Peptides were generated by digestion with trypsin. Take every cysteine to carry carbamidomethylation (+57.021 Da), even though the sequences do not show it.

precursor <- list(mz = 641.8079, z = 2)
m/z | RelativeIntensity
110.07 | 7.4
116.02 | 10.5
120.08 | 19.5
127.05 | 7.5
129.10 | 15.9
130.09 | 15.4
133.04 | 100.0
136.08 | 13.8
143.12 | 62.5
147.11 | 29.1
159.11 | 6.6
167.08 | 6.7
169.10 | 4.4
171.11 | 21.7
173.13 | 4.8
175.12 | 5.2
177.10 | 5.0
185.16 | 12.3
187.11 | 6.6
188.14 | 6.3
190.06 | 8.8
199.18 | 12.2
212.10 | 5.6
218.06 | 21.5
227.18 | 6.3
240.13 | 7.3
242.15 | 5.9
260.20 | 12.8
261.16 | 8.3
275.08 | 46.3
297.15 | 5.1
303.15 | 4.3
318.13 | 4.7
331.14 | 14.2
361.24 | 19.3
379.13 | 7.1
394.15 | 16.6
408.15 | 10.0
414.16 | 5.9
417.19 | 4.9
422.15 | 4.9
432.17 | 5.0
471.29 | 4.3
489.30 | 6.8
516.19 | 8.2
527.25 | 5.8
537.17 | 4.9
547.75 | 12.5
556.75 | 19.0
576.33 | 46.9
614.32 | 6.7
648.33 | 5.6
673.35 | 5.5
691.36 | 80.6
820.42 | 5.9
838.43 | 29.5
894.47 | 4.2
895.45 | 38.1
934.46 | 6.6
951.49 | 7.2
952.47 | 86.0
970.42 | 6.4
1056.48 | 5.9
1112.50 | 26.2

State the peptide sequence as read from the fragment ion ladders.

The precursor, m/z 641.8079 with charge state 2+, has neutral mass 1281.601 Da.

y series, read from the C-terminus, starting from water plus a proton (19.018):
y1 147.11: +128.09 = K
y2 260.20: +113.09 = L/I
y3 361.24: +101.04 = T
y4 489.30: +128.06 = Q
y5 576.33: +87.03 = S
y6 691.36: +115.03 = perhaps D
y7 838.43: +147.07 = F
y8 895.45: +57.02 = G
y9 952.47: +57.02 = G
y10 1112.50: +160.03 = C(+57.02)
Whole peptide (MH+) minus the last y ion: 170.11 = a gap, perhaps A + V, or G + L/I

b ladder (N-terminus first), start = proton (1.007):
b2 171.11: +170.10 = a gap, perhaps A + V, or G + L/I
b3 331.14: +160.03 = C(+57.02)

Result: [gap 170.10]CGGF[gap 115.03]SQTLK, incomplete where a mass is shown. Any L could be I.

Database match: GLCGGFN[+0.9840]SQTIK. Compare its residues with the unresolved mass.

The gap of 170.10 is GL, calculated 170.106.
The gap of 115.03 is N[+0.9840], calculated 115.027.
Calculated mass 1281.602 Da; observed 1281.601 Da.

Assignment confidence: confident, 99%
Ion assignments: Imm-F 120.08, y1-H2O 129.10, y1-NH3 130.09, Imm-C(cam) 133.04, a2 143.12, y1 147.11, b2 171.11, internal-CG-CO 190.06, internal-CG 218.06, y2 260.20, internal-CGG 275.08, a3 303.15, b3 331.14, y3 361.24, internal-CGGF 422.15, internal-N[+0.9840]SQT 432.17, y4-H2O 471.29, y4 489.30, y10-H2O++ 547.75, y10++ 556.75, y5 576.33, y6-H2O 673.35, y6 691.36, y7-H2O 820.42, y7 838.43, y8 895.45, y9-H2O 934.46, y9 952.47, y10 1112.50